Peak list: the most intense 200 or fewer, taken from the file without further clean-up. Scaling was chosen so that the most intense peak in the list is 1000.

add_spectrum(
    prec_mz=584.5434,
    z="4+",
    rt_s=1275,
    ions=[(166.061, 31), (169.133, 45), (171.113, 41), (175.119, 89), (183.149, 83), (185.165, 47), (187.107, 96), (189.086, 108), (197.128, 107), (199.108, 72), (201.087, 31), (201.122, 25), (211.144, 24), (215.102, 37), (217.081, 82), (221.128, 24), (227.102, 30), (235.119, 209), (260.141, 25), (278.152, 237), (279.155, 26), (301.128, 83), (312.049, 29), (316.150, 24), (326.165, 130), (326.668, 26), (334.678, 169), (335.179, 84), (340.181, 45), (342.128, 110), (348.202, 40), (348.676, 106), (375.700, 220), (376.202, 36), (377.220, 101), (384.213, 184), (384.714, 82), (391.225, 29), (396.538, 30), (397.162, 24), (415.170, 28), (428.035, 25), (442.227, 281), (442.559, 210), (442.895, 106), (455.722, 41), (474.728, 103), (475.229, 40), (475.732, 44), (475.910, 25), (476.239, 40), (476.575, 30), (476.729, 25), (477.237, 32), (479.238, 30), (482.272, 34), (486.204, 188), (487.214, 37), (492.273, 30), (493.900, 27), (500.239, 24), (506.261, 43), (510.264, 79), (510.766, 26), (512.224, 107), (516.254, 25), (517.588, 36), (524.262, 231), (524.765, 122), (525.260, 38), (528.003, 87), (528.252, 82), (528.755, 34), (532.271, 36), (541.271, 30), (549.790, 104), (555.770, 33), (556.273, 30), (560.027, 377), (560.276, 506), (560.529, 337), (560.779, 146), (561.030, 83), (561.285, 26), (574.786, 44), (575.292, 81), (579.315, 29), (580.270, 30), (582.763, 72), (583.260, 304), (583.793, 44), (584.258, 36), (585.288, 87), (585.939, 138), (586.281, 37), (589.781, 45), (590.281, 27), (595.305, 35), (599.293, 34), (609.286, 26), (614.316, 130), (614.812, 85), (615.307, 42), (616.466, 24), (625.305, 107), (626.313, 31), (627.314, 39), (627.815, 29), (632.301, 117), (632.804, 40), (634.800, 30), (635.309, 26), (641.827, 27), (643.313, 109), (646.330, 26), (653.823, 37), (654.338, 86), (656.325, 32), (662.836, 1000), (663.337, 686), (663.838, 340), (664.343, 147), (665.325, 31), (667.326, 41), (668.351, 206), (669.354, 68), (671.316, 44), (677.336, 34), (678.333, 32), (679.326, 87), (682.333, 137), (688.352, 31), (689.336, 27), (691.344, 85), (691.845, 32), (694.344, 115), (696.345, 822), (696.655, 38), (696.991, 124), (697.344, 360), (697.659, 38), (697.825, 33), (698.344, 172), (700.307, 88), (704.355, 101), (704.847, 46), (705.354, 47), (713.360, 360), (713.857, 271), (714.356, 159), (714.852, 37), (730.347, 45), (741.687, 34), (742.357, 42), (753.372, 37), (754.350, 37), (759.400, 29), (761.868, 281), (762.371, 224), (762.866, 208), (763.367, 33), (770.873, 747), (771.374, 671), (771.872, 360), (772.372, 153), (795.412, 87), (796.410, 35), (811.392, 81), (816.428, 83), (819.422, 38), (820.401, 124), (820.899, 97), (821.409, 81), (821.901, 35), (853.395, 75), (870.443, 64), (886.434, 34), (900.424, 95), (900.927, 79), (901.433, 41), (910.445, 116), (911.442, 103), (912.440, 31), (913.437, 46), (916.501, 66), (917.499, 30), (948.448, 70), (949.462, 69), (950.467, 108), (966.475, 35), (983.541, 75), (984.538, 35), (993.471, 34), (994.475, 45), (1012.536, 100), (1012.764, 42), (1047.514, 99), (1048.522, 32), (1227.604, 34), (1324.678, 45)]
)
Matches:
  LPHYNAVDTPEDLARHEVMK: 99%
Modified residues: none
Chemical formula: C102H159N29O32S
Cleavages seen: 17 of 19
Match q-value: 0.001
Species: Caulobacter vibrioides
Precursor neutral mass: 2334.144 Da
Ions assigned:
ion	m/z
y2 +MK	278.152
y3 +V	377.220
y4 +E	506.261
y5 +H	643.313
y7 +AR	870.443
y8 +L	983.541
y8++	492.273
y9++ +D	549.790
y10 +E	1227.604
y10++	614.316
y11 +P	1324.678
y11++	662.836
y11+++	442.227
y12++ +T	713.360
y12+++	475.910
y13++ +D	770.873
y14++ +V	820.401
y17++ +YNA	994.475
y19++++ +PH	556.273
b2 +LP	211.144
b3 +H	348.202
b5 +YN	625.305
b6 +A	696.345
b6++	348.676
b7 +V	795.412
b8 +D	910.445
b8++	455.722
b19+++	730.347
y2-H2O	260.141
y9-NH3++	541.271
y11-H2O++	653.823
y12-H2O++	704.355
y12-NH3++	704.847
y13-H2O++	761.868
y14-H2O++	811.392
b6-NH3	679.326
b9-H2O	993.471
a2	183.149
a6	668.351
internal-AV	171.113
internal-VD-CO	187.107
internal-DT-CO	189.086
internal-TP	199.108
internal-VD	215.102
internal-DT	217.081
internal-PE	227.102
internal-PH	235.119
internal-HY	301.128
internal-VDT	316.150
internal-PED	342.128
internal-HYN	415.170
internal-HYNA	486.204
internal-PHYN	512.224
internal-PHYNA	583.260
internal-PHYNAV	682.333
y2 M+1	279.155
y11+++ M+1	442.559
y11+++ M+2	442.895
internal-PHYNA M+1	584.258
y10++ M+1	614.812
b5 M+1	626.313
y11++ M+1	663.337
y11++ M+2	663.838
y11++ M+3	664.343
a6 M+1	669.354
b6 M+1	697.344
b6 M+2	698.344
y12-NH3++ M+1	705.354
y12++ M+1	713.857
y12++ M+2	714.356
y12++ M+3	714.852
y13-H2O++ M+1	762.371
y13-H2O++ M+2	762.866
y13-H2O++ M+3	763.367
y13++ M+1	771.374
y13++ M+2	771.872
y13++ M+3	772.372
b7 M+1	796.410
y14++ M+1	820.899
b8 M+1	911.442
b8 M+2	912.440
y8 M+1	984.538

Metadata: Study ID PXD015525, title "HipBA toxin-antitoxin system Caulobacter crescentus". Derived from Caulobacter vibrioides NA1000. The study examines three hipBA toxin-antitoxin modules in Caulobacter crescentus and their role in antibiotic persistence and phosphorylation of aminoacyl-tRNA synthetases. These runs are an initial phosphoproteome of unstressed wild-type NA1000 in exponential growth, analysed as strong cation exchange fractions enriched for phosphopeptides. Experimental condition: strain: NA1000; material: cells; genotype: wild type; time: exponential phase; medium: PYE; extract: SCX fraction, IMAC phosphopeptide enrichment. The proteins had been digested by trypsin. For these measurements the instrument was Q Exactive and fragmentation was done by HCD.